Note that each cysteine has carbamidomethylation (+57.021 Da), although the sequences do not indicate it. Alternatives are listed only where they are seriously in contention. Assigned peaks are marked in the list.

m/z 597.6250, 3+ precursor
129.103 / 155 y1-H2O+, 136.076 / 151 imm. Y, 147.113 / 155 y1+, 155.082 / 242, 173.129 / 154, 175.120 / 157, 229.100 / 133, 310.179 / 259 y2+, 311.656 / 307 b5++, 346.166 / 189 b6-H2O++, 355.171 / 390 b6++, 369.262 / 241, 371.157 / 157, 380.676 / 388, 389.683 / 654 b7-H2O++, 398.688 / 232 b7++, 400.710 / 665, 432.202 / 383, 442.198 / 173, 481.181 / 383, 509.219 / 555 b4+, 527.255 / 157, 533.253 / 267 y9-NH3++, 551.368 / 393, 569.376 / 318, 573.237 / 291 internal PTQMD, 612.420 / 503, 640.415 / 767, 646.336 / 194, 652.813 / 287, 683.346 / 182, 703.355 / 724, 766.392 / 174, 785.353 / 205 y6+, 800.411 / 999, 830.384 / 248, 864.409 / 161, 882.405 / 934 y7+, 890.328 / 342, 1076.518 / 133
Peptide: M[Oxidation]LE[Dehydrated]HLSSLPTQMDYK
Match confidence: 85%
Other possibilities: other (prob. 15%)
PTMs: oxidation on M1 and dehydration on E3
Calculated monoisotopic mass: 1789.8379 Da
Explained intensity: 35%
Source protein: Signal peptidase complex subunit 1 (Spcs1, Q9D958)
Order not fixed by the main ion series: M1-H4, T10-D13

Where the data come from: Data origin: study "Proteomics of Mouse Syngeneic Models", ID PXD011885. Organism: Mus musculus. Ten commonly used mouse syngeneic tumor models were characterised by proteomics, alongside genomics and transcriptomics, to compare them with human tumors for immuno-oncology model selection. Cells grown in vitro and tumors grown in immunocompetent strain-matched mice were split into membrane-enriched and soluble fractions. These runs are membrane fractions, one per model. The sample: strain: EL4; tumor type: T cell lymphoma; extract: membrane-enriched fraction. The peptides result from digestion with trypsin. Note that the data were acquired on Q Exactive with HCD fragmentation.